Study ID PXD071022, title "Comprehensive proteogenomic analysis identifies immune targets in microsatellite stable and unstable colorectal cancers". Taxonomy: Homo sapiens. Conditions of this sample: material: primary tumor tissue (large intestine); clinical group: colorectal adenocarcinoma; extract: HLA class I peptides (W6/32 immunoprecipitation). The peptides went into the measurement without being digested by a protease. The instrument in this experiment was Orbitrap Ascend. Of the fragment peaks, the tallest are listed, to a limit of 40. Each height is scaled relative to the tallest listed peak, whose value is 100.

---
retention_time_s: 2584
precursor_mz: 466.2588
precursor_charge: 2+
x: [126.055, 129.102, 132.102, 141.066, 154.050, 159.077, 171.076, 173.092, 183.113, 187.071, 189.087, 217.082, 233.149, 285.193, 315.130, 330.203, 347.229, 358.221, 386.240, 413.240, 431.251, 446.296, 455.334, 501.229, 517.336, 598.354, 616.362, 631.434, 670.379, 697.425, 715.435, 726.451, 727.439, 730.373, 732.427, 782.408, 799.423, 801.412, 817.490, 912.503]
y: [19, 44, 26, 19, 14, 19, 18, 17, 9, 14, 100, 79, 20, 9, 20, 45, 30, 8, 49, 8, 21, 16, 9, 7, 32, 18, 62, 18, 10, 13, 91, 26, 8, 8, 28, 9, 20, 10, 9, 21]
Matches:
1. SEVGKTPTL: 0.99
Molecular formula: C40H70N10O15
Calculated monoisotopic mass: 930.5022 Da
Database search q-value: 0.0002
From protein: Cysteine/serine-rich nuclear protein 2 (CSRNP2, Q9H175)
Location: 473-481
Order taken from the database: S1-E2, G4-K5
Peak labels: 132.102 -> y1, 189.087 -> a2, 217.082 -> b2, 233.149 -> y2, 285.193 -> VGK internal, 330.203 -> y3, 358.221 -> y7++, 386.240 -> VGKT internal, 413.240 -> y4-H2O, 431.251 -> y4, 598.354 -> y6-H2O, 616.362 -> y6, 697.425 -> y7-H2O, 715.435 -> y7, 782.408 -> b8-H2O
Further peaks fit a co-eluting peptide: GEQVAVKSL [z=2] - 187.071 -> b2, 315.130 -> b3, 347.229 -> y3, 446.296 -> y4, 517.336 -> y5